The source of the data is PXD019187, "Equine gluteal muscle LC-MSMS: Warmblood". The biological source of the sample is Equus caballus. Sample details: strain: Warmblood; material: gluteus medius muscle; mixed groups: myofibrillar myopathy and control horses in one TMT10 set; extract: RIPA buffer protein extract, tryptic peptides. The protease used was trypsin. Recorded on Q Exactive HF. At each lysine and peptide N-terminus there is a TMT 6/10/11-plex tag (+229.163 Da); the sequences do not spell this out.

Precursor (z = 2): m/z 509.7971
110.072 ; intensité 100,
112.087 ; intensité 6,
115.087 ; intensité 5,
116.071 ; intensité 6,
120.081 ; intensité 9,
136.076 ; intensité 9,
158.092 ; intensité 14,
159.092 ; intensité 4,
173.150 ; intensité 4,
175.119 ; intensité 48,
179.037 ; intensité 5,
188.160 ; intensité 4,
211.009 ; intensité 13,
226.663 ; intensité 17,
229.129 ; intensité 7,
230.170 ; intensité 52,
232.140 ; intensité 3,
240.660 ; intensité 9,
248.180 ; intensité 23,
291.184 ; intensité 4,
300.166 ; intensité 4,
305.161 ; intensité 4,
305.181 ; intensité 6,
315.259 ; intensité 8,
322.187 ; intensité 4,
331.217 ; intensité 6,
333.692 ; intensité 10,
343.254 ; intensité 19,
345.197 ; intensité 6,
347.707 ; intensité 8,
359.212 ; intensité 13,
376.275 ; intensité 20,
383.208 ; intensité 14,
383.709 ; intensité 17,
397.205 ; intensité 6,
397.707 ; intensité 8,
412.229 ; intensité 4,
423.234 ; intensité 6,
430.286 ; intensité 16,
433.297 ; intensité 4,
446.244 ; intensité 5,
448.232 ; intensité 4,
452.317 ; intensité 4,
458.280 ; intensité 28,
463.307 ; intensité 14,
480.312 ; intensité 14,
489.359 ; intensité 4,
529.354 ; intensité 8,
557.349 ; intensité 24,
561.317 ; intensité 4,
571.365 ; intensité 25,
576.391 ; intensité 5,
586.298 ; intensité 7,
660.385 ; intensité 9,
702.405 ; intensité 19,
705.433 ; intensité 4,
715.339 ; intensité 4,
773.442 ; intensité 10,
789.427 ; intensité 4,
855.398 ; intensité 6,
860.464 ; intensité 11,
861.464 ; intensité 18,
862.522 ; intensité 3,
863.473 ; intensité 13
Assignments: y1 +R = 175.119 | y4 +MAA = 448.232 | y5 +L = 561.317 | y6 +V = 660.385 | b1 +E = 359.212 | b2 +V = 458.280 | b3 +L = 571.365 | b4 +M = 702.405 | b5 +A = 773.442 | y1-NH3 = 158.092 | y2-NH3 = 229.129 | y3-NH3 = 300.166 | y6-NH3 2+ = 322.187 | a1 = 331.217 | a2 = 430.286 | Imm-R-NH3 = 112.087 | cleaved tag = 230.170
Peptide: EVLMAAR
Posterior probability: 0.99
Chemical formula: C41[13C]4H80N11[15N]O12S
Monoisotopic mass: 1017.5844 Da
Mass error: -4.7 ppm
Cleavages seen: 6 of 6
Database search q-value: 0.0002
Source protein: Cytochrome c oxidase subunit 5B, mitochondrial (ANKRD23, A0A3Q2HIK9)
Location: 47-53